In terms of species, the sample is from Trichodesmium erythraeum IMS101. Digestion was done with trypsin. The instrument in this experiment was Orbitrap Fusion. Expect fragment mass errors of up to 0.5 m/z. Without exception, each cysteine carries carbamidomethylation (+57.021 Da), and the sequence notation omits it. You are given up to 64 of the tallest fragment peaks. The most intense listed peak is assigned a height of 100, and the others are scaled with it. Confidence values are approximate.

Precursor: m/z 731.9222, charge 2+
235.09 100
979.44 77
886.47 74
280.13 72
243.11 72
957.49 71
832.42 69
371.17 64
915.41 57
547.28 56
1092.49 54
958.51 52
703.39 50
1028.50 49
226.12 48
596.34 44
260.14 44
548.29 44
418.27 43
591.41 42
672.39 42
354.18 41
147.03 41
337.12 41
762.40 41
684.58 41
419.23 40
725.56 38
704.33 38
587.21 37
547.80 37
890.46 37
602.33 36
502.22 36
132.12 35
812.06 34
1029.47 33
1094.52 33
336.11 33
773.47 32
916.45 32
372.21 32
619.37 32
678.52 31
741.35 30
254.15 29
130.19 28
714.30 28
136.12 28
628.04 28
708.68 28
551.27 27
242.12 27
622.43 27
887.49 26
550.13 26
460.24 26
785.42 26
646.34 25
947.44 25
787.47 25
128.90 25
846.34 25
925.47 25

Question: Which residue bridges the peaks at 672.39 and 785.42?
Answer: Here the gap is 113.03, a match for leucine or isoleucine (L/I) with its residue mass of 113.08.

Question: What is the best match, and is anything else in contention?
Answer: ASLPHATIVLNQAK
Assignment confidence: firm, 99%

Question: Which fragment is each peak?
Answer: y8 886.47; y9 957.49; y9 13C 958.51; y11^2 596.34; y6 672.39; y1 147.03; y10^2 547.80; b9 890.46; y10 1094.52; b3-H2O 254.15; y8 13C 887.49; y4 460.24; y7 785.42; y1-H2O 128.90

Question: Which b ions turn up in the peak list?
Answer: b9.

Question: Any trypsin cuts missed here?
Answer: It has none.

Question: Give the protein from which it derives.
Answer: ATP-dependent Clp protease proteolytic subunit (Tery_1246, Q116I1), residues 138 to 151.

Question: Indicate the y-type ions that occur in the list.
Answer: y1, y4, y6, y7, y8, y9, y10 and y11.